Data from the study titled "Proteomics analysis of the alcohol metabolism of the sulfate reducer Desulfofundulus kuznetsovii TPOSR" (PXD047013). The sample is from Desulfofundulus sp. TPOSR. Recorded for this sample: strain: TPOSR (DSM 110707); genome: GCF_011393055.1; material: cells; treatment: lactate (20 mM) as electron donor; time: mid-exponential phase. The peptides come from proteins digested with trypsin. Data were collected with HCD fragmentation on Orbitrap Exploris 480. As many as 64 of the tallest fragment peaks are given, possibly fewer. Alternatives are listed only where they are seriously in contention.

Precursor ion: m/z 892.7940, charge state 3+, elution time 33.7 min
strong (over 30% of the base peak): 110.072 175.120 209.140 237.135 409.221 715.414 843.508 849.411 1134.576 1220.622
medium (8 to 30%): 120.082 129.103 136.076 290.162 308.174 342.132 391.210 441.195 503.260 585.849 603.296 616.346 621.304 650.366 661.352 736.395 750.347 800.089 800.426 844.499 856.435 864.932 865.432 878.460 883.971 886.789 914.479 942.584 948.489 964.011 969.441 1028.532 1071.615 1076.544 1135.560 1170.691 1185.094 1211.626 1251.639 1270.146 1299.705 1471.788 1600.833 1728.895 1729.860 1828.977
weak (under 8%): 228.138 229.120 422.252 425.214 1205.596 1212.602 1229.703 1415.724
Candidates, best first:
1) HVATPDEVVQEGDEVEVKVLNVDR, almost certain, 99%
Modifications: none; Theoretical neutral mass: 2675.3402 Da; Mass error: +7.4 ppm; Intensity explained: 85%; Backbone bonds with an ion: 19 of 23; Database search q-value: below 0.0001; Protein match: 4-hydroxy-3-methylbut-2-enyl diphosphate reductase (ispH, A0A1M6HHQ0); Protein positions: 639-662; Residues the ladder does not order: P5-D6, G12-D13, N21-D23
Peak identities: 175.120 [y1], 503.260 [y4], 616.346 [y5], 715.414 [y6], 843.508 [y7], 422.252 [y7²⁺], 942.584 [y8], 1071.615 [y9], 1170.691 [y10], 585.849 [y10²⁺], 650.366 [y11²⁺], 1471.788 [y13], 736.395 [y13²⁺], 1600.833 [y14], 1728.895 [y15], 864.932 [y15²⁺], 914.479 [y16²⁺], 964.011 [y17²⁺], 1028.532 [y18²⁺], 1134.576 [y20²⁺], 1185.094 [y21²⁺], 1220.622 [y22²⁺], 1270.146 [y23²⁺], 237.135 [b2], 308.174 [b3], 409.221 [b4], 621.304 [b6], 750.347 [b7], 849.411 [b8], 425.214 [b8²⁺], 948.489 [b9], 1076.544 [b10], 1205.596 [b11], 603.296 [b11²⁺], 1251.639 [b23²⁺], 856.435 [y15-NH3²⁺], 1211.626 [y22-H2O²⁺], 290.162 [b3-H2O], 391.210 [b4-H2O], 1135.560 [b21-H2O²⁺], 209.140 [a2], 886.789 [precursor-H2O³⁺], 228.138 [VQ internal], 229.120 [EV internal], 342.132 [PDE internal], 110.072 [imm(H)], 865.432 [y15²⁺ isotope]